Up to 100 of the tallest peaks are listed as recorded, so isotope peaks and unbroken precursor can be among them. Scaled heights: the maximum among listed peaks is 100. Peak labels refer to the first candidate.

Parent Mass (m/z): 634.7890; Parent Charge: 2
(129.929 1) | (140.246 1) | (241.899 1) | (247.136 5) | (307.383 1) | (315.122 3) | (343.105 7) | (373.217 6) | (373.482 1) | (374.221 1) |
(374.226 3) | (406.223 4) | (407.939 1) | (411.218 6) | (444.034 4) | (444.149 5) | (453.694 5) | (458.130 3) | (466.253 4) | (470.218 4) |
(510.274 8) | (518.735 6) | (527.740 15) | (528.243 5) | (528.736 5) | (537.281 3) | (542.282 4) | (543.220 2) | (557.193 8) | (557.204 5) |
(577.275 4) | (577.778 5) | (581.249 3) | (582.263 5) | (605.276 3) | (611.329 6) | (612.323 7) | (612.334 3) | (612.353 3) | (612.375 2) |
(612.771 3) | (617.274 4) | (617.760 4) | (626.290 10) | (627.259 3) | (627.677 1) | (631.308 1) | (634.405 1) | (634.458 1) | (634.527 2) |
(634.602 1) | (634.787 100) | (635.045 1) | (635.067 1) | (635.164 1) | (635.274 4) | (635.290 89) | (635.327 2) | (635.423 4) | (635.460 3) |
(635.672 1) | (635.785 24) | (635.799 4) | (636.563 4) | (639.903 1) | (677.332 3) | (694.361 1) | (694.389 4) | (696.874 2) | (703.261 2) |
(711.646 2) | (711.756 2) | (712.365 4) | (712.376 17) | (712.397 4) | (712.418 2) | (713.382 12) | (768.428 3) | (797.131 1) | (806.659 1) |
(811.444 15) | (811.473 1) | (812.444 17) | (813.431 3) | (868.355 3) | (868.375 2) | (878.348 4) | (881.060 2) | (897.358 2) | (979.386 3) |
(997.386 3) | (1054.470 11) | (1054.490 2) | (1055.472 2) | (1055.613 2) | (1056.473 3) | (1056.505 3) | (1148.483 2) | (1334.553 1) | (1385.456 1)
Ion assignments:
y3+ +TPR: 373.217
y4+ +H: 510.274
y5+ +T: 611.329
y6+ +T: 712.376
y7+ +V: 811.444
y7++: 406.223
y8+ +Y[Phospho]: 1054.470
y8++: 527.740
y9++ +V: 577.275
b3+ +DVY[Phospho]: 458.130
b4+ +V: 557.204
b8+: 997.386
y6-H2O+: 694.361
y8-H2O++: 518.735
b7-H2O+: 878.348
b8-H2O+: 979.386
p++: 634.787
internal VY[Phospho]VT: 543.220
y3+ 13C: 374.221
y8++ 13C: 528.243
y9++ 13C: 577.778
y5+ 13C: 612.334
y6+ 13C: 713.382
y8+ 13C: 1055.472
y8+ 13C2: 1056.473
Rank 1: DVY[Phospho]VTTHTPR
ID confidence: 99%
Mods: phosphorylation on Y3
Share of listed intensity explained: 42%
Bond coverage: 8 of 9
From protein: E3 ubiquitin-protein ligase RNF4 (RNF4, P78317)
Residues: 105-114
Organism: Homo sapiens
Residues the ladder does not order: P9-R10

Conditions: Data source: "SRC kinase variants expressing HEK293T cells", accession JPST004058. Source organism: Homo sapiens. Experimental condition: strain: HEK293T; material: cell lysate; extract: TiO2 phosphopeptide enrichment. Enzyme: trypsin.